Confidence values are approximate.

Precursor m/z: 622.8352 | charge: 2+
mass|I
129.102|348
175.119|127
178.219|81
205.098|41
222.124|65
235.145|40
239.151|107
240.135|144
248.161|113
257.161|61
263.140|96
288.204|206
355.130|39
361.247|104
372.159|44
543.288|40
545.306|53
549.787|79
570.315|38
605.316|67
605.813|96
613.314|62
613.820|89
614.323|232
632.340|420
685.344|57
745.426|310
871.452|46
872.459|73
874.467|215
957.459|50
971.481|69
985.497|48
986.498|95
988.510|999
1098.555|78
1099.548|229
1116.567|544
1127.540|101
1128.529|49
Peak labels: 175.119 y1 +R; 288.204 y2 +I; 545.306 y4 +QE; 632.340 y5 +S; 745.426 y6 +I; 874.467 y7 +E; 988.510 y8 +N; 1116.567 y9 +Q; 257.161 b2 +KQ; 957.459 b8; 971.481 y8-NH3; 1098.555 y9-H2O; 1099.548 y9-NH3; 549.787 y9-H2O^2; 239.151 b2-H2O; 240.135 b2-NH3; 614.323 parent-NH3^2
Best match: KQNEISQEIR [confident, 99%]
Formula: C51H89N17O19
Calculated mass: 1243.6521 Da
Matched intensity: 68%
Order not shown by the fragments: Q7-E8

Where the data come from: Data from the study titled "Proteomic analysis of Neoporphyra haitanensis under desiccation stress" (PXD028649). The sample derives from Pyropia haitanensis. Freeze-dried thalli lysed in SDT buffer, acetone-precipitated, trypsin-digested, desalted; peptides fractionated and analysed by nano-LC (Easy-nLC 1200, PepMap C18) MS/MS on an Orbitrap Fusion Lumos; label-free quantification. Conditions of this sample: material: thalli; treatment: desiccation to 5% relative water content. Proteins were subjected to digestion with trypsin. The peptide ions were fragmented by HCD; the mass spectrometer was Orbitrap Fusion Lumos.